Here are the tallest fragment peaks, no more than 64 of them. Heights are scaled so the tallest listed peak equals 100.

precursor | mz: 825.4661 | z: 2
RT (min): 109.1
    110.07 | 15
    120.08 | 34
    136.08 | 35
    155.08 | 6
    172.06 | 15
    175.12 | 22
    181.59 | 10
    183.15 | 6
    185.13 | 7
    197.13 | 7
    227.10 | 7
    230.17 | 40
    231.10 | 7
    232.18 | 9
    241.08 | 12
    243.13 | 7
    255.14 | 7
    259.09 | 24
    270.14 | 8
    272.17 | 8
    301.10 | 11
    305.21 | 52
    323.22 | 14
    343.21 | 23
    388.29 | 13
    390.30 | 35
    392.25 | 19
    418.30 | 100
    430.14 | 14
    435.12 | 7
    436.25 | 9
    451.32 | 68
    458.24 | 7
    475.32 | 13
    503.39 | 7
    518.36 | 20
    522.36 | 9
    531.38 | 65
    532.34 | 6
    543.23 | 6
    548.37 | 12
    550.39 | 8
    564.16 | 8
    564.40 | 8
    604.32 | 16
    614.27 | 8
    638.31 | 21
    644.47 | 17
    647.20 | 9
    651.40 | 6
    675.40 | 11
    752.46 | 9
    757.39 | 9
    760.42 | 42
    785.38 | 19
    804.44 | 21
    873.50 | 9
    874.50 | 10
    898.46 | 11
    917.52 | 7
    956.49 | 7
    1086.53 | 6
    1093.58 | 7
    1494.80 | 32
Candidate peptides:
1. [TMTpro]-SMDFIGMIK[TMTpro] [high]
Modifications: a TMTpro tag on the N-terminus and a TMTpro tag on K9
Monoisotopic mass: 1648.9178 Da
Share of listed intensity explained: 23%
Cleavages seen: 6 of 8
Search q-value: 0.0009
Neutral mass: 1648.918 Da
Order not fixed by the main ion series: M2-D3, G6-M7
Fragment annotation:
Imm-F 120.08
cleaved tag 305.21
b1 392.25
y1 451.32
y2 564.40
b3 638.31
y4 752.46
a4 757.39
b4 785.38
b5 898.46
b7 1086.53

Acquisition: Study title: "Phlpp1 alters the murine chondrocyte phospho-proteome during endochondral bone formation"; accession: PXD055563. The sample comes from Mus musculus. Conditions of this sample: material: chondrocytes; extract: total protein (unenriched); fraction: 05. Cleaved with trypsin. Acquisition was done on Orbitrap Fusion Lumos.